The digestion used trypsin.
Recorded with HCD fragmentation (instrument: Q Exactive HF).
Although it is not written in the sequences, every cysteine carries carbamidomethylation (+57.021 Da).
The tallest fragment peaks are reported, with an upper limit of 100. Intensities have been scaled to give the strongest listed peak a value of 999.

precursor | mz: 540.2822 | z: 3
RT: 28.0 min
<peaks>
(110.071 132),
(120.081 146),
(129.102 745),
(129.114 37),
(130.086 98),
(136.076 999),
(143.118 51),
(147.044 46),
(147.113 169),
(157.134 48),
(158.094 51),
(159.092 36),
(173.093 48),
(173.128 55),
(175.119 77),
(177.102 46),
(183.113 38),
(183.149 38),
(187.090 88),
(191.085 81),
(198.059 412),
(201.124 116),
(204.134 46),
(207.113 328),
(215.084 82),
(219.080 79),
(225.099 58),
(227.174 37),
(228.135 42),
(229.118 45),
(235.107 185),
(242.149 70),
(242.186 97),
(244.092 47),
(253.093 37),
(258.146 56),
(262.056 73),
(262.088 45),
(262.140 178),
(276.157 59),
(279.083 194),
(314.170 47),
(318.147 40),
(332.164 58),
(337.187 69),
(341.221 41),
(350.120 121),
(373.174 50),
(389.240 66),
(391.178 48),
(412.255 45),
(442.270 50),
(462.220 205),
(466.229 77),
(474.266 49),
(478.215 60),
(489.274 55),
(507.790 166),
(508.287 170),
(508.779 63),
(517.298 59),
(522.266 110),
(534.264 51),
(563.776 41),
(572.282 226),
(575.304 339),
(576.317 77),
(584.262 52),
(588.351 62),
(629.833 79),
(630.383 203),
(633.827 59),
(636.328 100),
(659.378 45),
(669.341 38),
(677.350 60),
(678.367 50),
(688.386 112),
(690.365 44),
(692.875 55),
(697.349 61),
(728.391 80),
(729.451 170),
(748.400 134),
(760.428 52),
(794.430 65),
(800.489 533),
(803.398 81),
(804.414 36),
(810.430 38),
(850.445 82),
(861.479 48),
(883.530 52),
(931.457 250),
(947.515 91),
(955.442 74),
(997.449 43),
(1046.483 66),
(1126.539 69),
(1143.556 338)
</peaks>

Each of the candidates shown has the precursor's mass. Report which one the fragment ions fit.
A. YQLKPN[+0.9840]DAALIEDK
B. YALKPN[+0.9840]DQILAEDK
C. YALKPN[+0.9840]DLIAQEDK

(B)
b and y ions matched in the spectrum: 7 for A, 15 for B and 12 for C.

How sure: fairly high
Assignments:
y1 +K 147.113
y2 +D 262.140
y3 +E 391.178
y4 +A 462.220
y5 +L 575.304
y6 +I 688.386
y10 1143.556
y10++ 572.282
y11++ +K 636.328
y12++ +L 692.875
y13++ +A 728.391
b2 +YA 235.107
b7 803.398
b8 +Q 931.457
b8++ 466.229
y1-H2O 129.102
y1-NH3 130.086
y3-H2O 373.174
y3-H2O++ 187.090
y10-NH3 1126.539
y10-NH3++ 563.776
a2 207.113
int. LAE 314.170
immonium Y 136.076